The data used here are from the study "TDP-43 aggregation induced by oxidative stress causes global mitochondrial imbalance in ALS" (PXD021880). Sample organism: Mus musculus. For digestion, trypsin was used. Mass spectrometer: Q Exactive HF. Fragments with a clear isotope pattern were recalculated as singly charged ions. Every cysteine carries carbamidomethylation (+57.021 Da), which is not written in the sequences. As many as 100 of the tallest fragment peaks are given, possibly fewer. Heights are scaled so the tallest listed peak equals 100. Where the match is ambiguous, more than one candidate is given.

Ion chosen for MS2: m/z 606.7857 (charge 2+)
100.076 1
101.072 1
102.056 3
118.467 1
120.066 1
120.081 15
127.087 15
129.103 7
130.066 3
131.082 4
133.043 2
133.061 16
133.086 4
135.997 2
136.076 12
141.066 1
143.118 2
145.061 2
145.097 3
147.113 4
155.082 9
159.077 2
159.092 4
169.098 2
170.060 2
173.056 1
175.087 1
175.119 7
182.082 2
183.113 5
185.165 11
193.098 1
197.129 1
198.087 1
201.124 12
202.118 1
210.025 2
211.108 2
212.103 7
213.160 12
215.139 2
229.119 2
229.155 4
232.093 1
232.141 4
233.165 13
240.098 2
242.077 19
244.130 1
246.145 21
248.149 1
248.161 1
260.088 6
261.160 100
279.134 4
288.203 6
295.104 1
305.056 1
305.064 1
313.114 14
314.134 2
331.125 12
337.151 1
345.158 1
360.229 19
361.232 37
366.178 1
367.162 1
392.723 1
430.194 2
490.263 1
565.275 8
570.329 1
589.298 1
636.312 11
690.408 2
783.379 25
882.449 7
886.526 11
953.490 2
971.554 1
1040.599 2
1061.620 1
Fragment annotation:
| m/z | ion |
|---|---|
| 175.119 | y_1 |
| 232.141 | y_2 |
| 565.275 | y_5 |
| 636.312 | y_6 |
| 783.379 | y_7 |
| 882.449 | y_8 |
| 953.490 | y_9 |
| 173.056 | b_2 |
| 260.088 | b_3 |
| 331.125 | b_4 |
| 430.194 | b_5 |
| 242.077 | b_3-H2O |
| 313.114 | b_4-H2O |
| 145.061 | a_2 |
| 232.093 | a_3 |
| 102.056 | imm. E |
| 120.081 | imm. F |
Peptide: DGSAVFAGFEGR
Match confidence: near certain, 99%
Other candidates: none in contention
Modified residues: none
Molecular formula: C53H77N15O18
Theoretical neutral mass: 1211.5571 Da
Share of listed intensity explained: 26%
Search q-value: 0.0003
Source protein: MSL complex subunit 3 (Msl3, Q9WVG9)
Neutral mass: 1211.557 Da
Residues the ladder does not order: D1-G2, G8-E10